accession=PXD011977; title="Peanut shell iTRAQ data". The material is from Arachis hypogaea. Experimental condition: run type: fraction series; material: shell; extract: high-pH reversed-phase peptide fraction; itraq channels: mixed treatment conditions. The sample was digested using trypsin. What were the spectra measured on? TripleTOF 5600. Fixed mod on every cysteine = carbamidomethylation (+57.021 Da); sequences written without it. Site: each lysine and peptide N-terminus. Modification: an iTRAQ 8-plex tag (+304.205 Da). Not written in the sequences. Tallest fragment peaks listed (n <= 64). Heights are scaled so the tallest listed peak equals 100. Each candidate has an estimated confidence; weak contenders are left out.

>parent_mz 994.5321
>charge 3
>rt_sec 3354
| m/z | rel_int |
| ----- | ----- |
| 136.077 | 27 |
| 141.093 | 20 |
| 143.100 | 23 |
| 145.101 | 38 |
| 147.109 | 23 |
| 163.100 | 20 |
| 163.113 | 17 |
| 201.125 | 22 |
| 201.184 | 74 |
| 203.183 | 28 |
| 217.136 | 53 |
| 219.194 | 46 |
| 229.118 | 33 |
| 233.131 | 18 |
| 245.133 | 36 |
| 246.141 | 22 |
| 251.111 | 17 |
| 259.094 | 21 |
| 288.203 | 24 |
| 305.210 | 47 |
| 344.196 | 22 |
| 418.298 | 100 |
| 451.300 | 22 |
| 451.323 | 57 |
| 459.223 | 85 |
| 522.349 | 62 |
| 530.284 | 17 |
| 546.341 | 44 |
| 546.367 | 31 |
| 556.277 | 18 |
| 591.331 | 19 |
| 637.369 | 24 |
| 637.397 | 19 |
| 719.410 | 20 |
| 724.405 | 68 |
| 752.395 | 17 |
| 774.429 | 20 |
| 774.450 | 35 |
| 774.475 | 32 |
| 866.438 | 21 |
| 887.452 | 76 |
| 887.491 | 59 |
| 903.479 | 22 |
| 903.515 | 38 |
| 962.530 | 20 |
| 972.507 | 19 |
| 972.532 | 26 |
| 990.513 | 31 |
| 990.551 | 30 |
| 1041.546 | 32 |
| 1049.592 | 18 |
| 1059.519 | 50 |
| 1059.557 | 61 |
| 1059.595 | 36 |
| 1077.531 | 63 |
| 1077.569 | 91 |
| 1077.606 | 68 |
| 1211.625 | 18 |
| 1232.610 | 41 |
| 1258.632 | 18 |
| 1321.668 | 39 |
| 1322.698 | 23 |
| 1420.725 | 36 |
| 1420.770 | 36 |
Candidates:
1) LQLDESSPFVDLTDMVYSDAK [near certain, 99%]
Monoisotopic mass: 2980.5201 Da
Share of listed intensity explained: 35%
Cleavages seen: 13 of 20
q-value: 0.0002
Marked peaks: 136.077 = imm. Y | 344.196 = internal PFV | 418.298 = b1 | 451.323 = y1 | 522.349 = y2 | 546.367 = b2 | 637.397 = y3 | 724.405 = y4 | 774.475 = b4 | 887.491 = y5 | 903.515 = b5 | 972.532 = b6-H2O | 990.551 = b6 | 1059.557 = b7-H2O | 1077.569 = b7 | 1232.610 = y8 | 1420.770 = b10